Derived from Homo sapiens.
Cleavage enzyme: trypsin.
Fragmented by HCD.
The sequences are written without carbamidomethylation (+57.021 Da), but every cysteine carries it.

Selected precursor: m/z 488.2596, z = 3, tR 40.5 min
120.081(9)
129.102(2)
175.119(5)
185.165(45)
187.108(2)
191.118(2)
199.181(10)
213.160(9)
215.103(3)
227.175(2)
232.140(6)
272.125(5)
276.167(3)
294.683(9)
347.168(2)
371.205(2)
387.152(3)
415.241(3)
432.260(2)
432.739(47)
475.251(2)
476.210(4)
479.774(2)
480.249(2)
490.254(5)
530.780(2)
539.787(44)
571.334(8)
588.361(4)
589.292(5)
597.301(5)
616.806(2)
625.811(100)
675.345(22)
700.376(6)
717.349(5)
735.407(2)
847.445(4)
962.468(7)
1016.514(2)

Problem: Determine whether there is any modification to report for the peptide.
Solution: Yes. On the peptide: deamidation on Q12.

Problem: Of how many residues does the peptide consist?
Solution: 13 residues long.

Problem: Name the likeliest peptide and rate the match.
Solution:
* LVGDVDFEGVRQ[Deamidated]K | probable

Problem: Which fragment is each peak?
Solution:
120.081: immonium F
129.102: y1-H2O
185.165: a2
187.108: internal DV-CO
213.160: b2
215.103: internal DV
272.125: internal VGD
294.683: y5^2+
415.241: y3-NH3
432.260: y3
432.739: y7^2+
490.254: y8^2+
530.780: y9-H2O^2+
539.787: y9^2+
571.334: y5-NH3
588.361: y5
597.301: y10^2+
616.806: y11-H2O^2+
625.811: y11^2+
675.345: y12^2+
700.376: y6-NH3
847.445: y7-NH3
962.468: y8-NH3

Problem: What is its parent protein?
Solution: Bifunctional methylenetetrahydrofolate dehydrogenase/cyclohydrolase, mitochondrial (MTHFD2, P13995), residues 289 to 301.

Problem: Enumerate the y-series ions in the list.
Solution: y3, y5, y7, y8, y9, y10, y11 and y12.

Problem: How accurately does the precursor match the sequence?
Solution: Calc. m/z 488.2561, error +7.2 ppm.